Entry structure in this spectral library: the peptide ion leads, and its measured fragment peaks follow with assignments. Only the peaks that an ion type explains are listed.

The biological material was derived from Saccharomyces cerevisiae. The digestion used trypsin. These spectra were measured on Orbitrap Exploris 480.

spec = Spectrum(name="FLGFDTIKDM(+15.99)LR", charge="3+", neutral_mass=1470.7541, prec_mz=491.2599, ms2=[(120.081, 100, "immonium F"), (175.119, 5, "y1"), (233.165, 34, "a2"), (261.160, 5, "b2"), (320.123, 6, "GFD internal"), (371.241, 5, "y3-CH4SO"), (421.170, 7, "GFDT internal"), (435.239, 4, "y3"), (446.751, 6, "y7++"), (472.264, 3, "y8-CH4SO++"), (486.265, 6, "y4-CH4SO"), (495.260, 3, "y8-H2O++"), (504.260, 6, "y8++"), (545.799, 4, "y9-CH4SO++"), (550.265, 9, "y4"), (574.308, 24, "y10-CH4SO++"), (577.798, 5, "y9++"), (597.306, 4, "y10-H2O++"), (606.309, 31, "y10++"), (614.364, 15, "y5-CH4SO"), (630.853, 8, "y11-CH4SO++"), (662.854, 5, "y11++"), (678.361, 20, "y5"), (727.451, 8, "y6-CH4SO"), (791.445, 8, "y6"), (828.492, 7, "y7-CH4SO"), (892.499, 5, "y7"), (943.529, 10, "y8-CH4SO"), (1007.515, 6, "y8")])
Probability: 99%

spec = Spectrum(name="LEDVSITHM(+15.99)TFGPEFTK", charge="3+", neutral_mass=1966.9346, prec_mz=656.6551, ms2=[(102.055, 15, "immonium E"), (110.072, 21, "immonium H"), (120.081, 25, "immonium F"), (129.102, 18, "y1-H2O"), (130.087, 7, "y1-NH3"), (147.113, 20, "y1"), (187.108, 19, "VS internal"), (201.125, 6, "SI internal"), (215.103, 8, "DV internal"), (215.139, 100, "a2"), (227.101, 6, "PE internal"), (243.133, 48, "b2"), (248.161, 19, "y2"), (284.125, 19, "GPE internal"), (302.134, 12, "DVS internal"), (358.162, 37, "b3"), (395.229, 17, "y3"), (573.779, 22, "y10-CH4SO++"), (605.785, 22, "y10++"), (621.324, 13, "y5"), (678.345, 32, "y6"), (712.847, 11, "y12++"), (724.364, 25, "y13-CH4SO++"), (756.363, 32, "y13++"), (773.894, 7, "y14-CH4SO++"), (805.898, 10, "y14++"), (825.416, 15, "y7"), (831.407, 28, "y15-CH4SO++"), (863.408, 35, "y15++"), (918.926, 6, "y16-H2O++"), (926.460, 28, "y8"), (927.936, 14, "y16++"), (1009.495, 25, "y9-CH4SO"), (1073.499, 15, "y9"), (1210.546, 13, "y10"), (1247.600, 19, "y11-CH4SO"), (1311.611, 18, "y11")])
Probability: 99%